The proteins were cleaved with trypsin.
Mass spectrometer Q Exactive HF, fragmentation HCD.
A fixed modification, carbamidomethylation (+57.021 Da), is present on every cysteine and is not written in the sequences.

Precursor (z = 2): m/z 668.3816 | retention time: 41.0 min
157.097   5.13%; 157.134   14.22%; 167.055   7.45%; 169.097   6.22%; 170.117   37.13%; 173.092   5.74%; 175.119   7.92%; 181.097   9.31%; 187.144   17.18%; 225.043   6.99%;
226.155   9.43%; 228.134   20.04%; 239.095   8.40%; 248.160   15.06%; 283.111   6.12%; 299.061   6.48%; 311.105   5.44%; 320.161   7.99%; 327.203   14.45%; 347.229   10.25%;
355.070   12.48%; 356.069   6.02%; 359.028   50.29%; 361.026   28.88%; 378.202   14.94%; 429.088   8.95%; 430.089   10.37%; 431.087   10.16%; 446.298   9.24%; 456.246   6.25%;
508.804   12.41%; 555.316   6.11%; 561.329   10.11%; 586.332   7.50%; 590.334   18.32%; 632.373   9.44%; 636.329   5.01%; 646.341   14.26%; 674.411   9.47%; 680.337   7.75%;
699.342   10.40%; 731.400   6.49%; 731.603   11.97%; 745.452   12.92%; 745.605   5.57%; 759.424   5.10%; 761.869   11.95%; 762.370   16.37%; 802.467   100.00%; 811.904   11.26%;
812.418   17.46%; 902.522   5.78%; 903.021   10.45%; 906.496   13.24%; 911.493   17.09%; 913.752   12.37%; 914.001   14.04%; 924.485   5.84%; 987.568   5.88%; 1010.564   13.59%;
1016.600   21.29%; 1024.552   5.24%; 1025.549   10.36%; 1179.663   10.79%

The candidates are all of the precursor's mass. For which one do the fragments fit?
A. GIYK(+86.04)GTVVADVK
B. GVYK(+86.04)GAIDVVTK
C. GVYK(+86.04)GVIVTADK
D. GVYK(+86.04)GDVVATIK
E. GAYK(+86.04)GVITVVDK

B, which is GVYK(+86.04)GAIDVVTK. Count the b and y ions that match: 0 for A, 13 for B, 9 for C, 8 for D and 2 for E.

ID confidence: 90%
Assigned peaks: 248.160 y2 +TK; 347.229 y3 +V; 446.298 y4 +V; 561.329 y5 +D; 674.411 y6 +I; 745.452 y7 +A; 802.467 y8 +G; 1016.600 y9 +K(+86.04); 508.804 y9++; 1179.663 y10 +Y; 590.334 y10++; 157.097 b2 +GV; 320.161 b3 +Y